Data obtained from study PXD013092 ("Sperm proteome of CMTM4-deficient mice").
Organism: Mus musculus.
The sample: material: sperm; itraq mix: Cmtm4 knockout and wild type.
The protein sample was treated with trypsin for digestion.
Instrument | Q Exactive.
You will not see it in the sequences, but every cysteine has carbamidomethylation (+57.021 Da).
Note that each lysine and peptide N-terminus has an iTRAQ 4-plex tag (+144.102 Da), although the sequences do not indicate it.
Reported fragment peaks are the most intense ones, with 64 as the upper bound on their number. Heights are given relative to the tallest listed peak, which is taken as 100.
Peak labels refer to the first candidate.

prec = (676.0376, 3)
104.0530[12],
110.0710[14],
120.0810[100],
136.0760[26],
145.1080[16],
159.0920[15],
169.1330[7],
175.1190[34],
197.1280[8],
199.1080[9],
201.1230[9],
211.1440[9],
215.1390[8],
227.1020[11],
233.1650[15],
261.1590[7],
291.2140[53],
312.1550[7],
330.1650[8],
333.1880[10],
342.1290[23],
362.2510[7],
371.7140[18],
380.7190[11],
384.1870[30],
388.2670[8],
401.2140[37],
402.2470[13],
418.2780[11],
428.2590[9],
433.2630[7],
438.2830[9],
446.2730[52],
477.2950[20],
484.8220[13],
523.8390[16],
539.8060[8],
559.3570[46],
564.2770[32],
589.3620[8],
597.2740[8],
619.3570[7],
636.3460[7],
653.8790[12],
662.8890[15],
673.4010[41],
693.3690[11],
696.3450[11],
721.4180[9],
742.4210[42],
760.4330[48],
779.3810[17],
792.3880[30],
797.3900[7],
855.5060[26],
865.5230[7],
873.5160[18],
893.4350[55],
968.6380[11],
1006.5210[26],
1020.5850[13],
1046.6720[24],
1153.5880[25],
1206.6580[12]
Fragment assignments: 120.0810: imm. F | 893.4350: y7 | 446.2730: b3 | 760.4330: b6 | 559.3570: b4 | 742.4210: b6-H2O | 673.4010: b5 | 401.2140: y3 | 175.1190: y1 | 564.2770: y4 | 384.1870: y3-NH3 | 792.3880: y6 | 136.0760: imm. Y | 1006.5210: y8 | 855.5060: b7-H2O | 1153.5880: y9 | 873.5160: b7 | 145.1080: cleaved tag | 233.1650: internal LF-CO | 1020.5850: b8 | 227.1020: internal PE | 418.2780: a3 | 333.1880: b2 | 199.1080: internal PE-CO | 201.1230: internal SL | 428.2590: b3-H2O | 330.1650: internal LTD | 215.1390: internal TL | 197.1280: internal TL-H2O | 261.1590: internal LF | 312.1550: internal LTD-H2O
Candidate: STLINSLFLTDLYPER (99%)
Modifications: only the fixed ones
Elemental formula: C90[13C]3H148N21[15N]O28
Error: +0.3 ppm
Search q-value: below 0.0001
Observed mass: 2025.091 Da
Order taken from the database: S1-T2, D11-L12, P14-E15